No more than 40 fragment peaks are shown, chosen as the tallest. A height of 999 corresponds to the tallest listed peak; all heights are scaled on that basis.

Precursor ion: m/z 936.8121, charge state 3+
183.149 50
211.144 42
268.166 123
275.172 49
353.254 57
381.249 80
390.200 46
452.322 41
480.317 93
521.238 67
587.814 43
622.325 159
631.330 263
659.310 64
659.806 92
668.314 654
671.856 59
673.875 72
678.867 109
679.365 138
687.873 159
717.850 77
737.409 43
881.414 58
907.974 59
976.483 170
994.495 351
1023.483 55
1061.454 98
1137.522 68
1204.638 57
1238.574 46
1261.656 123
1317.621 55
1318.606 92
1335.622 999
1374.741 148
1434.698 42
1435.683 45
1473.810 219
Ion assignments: 183.149 -> internal LP-CO, 211.144 -> internal LP, 268.166 -> internal PIG, 275.172 -> y2, 381.249 -> internal LPIG, 390.200 -> y3, 480.317 -> internal PIGLV, 521.238 -> y4, 622.325 -> b12-H2O++, 631.330 -> b12++, 659.310 -> y12-H2O++, 659.806 -> y12-NH3++, 668.314 -> y12++, 678.867 -> b13-H2O++, 679.365 -> b13-NH3++, 687.873 -> b13++, 717.850 -> y13++, 737.409 -> b14++, 881.414 -> b8, 907.974 -> y17++, 976.483 -> b9-H2O, 994.495 -> b9, 1023.483 -> y9, 1137.522 -> y10, 1204.638 -> b11, 1238.574 -> y11, 1261.656 -> b12, 1317.621 -> y12-H2O, 1318.606 -> y12-NH3, 1335.622 -> y12, 1374.741 -> b13, 1434.698 -> y13, 1473.810 -> b14
Top hit: IHDSLNNSLPIGLVPTNSTNTVMDQK
Confidence: 0.90
Chemical formula: C119H198N34O42S
Monoisotopic mass: 2807.4124 Da
Precursor error: +0.8 ppm
Intensity explained: 92%
Backbone bonds with an ion: 12 of 25
Neutral mass: 2807.414 Da
Order taken from the database: I1-S8, P10-I11, S18-V22, Q25-K26

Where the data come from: The sample: run type: standard. Fragmentation method: HCD. Origin: chemical peptide synthesis.